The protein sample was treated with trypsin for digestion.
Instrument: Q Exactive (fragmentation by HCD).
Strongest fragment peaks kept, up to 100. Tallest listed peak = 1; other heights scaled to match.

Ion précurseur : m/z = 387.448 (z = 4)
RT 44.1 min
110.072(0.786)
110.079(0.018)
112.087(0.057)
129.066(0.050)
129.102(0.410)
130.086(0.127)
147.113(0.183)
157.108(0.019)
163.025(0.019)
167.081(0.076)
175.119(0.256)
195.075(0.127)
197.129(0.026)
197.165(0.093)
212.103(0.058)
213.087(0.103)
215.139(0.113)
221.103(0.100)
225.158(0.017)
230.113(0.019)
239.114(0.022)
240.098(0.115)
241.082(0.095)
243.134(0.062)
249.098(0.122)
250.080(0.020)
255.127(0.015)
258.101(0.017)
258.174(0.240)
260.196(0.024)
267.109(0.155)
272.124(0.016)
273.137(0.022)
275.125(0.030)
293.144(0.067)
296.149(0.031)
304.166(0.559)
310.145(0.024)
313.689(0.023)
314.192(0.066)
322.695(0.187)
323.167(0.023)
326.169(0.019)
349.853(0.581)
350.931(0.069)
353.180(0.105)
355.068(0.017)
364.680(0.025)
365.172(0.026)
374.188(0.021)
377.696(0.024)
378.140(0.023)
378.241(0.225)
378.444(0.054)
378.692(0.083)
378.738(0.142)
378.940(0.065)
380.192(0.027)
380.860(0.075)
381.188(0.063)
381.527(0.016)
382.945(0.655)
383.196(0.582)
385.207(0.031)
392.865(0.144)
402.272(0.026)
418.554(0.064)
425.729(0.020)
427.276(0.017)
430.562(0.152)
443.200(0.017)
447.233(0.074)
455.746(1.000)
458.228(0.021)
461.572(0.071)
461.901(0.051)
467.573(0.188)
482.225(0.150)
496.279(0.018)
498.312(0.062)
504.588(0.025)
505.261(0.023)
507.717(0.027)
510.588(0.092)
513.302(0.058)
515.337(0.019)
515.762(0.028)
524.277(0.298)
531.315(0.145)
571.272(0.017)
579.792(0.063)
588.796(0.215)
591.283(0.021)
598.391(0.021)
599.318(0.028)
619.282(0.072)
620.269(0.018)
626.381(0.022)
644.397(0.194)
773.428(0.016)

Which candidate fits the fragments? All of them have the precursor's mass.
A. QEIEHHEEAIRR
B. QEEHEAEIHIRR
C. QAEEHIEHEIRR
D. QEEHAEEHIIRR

QEIEHHEEAIRR, choice A.

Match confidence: near certain, 99%
Matched peaks: 455.75: y7++ | 110.07: Imm-H | 382.95: p-H2O++++ | 383.20: p-NH3++++ | 349.85: y8+++ | 304.17: y7+++ | 524.28: y8++ | 175.12: y1 | 258.17: y4++ | 588.80: y9++ | 322.70: y5++ | 267.11: int(EH) | 430.56: y10+++ | 482.23: b4-H2O | 392.87: y9+++ | 249.10: int(EH-H2O) | 240.10: b2-H2O | 215.14: int(EI-CO) | 353.18: b3-H2O | 241.08: b2-NH3 | 447.23: y7-NH3++ | 619.28: b5-H2O | 314.19: y2-NH3 | 579.79: y9-H2O++ | 498.31: y4-NH3 | 243.13: int(EI) | 112.09: Imm-R-NH3 | 275.13: int(HH) | 515.76: y8-NH3++ | 380.19: int(IEH) | 507.72: b8-H2O++ | 310.15: b5-H2O++ | 313.69: y5-H2O++ | 239.11: int(EH-CO) | 626.38: y5-H2O | 458.23: b11+++ | 515.34: y4 | 157.11: y1-H2O | 230.11: a2 | 620.27: b5-NH3 | 427.28: y3-NH3 | 443.20: b7-H2O++ | 773.43: y6